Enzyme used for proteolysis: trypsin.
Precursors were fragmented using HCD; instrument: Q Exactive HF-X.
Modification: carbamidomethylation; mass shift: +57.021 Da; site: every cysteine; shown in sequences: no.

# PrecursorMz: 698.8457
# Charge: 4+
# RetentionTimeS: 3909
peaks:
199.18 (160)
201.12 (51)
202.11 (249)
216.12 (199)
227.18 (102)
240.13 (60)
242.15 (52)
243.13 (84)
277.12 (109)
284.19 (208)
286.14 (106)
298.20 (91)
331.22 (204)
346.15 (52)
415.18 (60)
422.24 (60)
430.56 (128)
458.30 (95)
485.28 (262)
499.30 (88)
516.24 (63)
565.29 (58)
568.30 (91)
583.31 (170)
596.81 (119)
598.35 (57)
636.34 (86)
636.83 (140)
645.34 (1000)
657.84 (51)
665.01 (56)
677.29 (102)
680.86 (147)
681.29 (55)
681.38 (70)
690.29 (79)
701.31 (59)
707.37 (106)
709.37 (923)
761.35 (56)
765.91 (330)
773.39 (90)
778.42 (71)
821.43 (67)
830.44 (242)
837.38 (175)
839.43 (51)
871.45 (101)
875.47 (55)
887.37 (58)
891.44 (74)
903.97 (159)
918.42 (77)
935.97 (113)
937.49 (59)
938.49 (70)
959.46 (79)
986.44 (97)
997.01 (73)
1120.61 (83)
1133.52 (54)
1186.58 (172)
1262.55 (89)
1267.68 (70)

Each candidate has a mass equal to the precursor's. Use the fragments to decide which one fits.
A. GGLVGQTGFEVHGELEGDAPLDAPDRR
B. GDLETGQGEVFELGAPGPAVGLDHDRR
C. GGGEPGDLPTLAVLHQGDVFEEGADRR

GDLETGQGEVFELGAPGPAVGLDHDRR (B). Number of matched b and y ions: 1 for A, 18 for B and 1 for C.

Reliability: 0.99
Marked peaks: {"242.15": "LGA internal", "243.13": "LE internal", "277.12": "FE internal", "286.14": "b3", "331.22": "y2", "415.18": "b4", "422.24": "PGPAV internal", "430.56": "y12+++", "565.29": "y4-H2O", "568.30": "y10++", "583.31": "y4", "596.81": "y11++", "636.34": "y12-H2O++", "636.83": "y12-NH3++", "645.34": "y12++", "680.86": "y13++", "701.31": "b7", "709.37": "y14++", "765.91": "y15++", "821.43": "y16-H2O++", "830.44": "y16++", "887.37": "b9", "903.97": "y17++", "986.44": "b10", "1133.52": "b11", "1262.55": "b12"}